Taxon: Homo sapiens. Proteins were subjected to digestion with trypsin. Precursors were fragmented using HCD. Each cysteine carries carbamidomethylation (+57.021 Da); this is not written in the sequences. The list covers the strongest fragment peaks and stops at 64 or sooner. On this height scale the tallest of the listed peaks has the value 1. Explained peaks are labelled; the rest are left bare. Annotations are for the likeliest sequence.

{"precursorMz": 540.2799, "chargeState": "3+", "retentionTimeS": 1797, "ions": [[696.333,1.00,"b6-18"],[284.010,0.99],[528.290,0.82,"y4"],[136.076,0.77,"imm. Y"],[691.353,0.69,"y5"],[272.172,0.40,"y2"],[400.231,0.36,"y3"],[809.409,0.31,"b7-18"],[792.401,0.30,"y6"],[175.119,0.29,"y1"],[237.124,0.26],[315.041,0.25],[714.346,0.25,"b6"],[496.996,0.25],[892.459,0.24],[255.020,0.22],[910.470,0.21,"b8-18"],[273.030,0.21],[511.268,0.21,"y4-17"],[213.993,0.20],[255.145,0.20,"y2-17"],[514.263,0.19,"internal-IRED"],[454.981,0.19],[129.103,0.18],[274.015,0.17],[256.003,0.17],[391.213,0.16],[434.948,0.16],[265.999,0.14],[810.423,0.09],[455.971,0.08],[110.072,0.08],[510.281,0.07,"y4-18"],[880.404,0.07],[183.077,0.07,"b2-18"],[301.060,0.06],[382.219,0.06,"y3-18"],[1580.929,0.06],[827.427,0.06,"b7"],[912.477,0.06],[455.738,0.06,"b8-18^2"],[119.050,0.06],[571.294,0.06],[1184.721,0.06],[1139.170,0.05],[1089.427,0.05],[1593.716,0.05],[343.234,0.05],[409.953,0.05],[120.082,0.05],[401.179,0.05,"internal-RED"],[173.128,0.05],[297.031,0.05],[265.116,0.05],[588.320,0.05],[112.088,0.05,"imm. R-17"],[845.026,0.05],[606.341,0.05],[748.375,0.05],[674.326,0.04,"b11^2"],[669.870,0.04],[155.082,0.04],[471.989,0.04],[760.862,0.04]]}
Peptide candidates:
1. [+42.0106]-TGIREDITYQQPR	0.99
Mods: acetylation on the N-terminus
Molecular formula: C69H111N21O24
Intensity explained: 55%
Backbone bonds with an ion: 7 of 12
Stretches of unproven order: T1-D6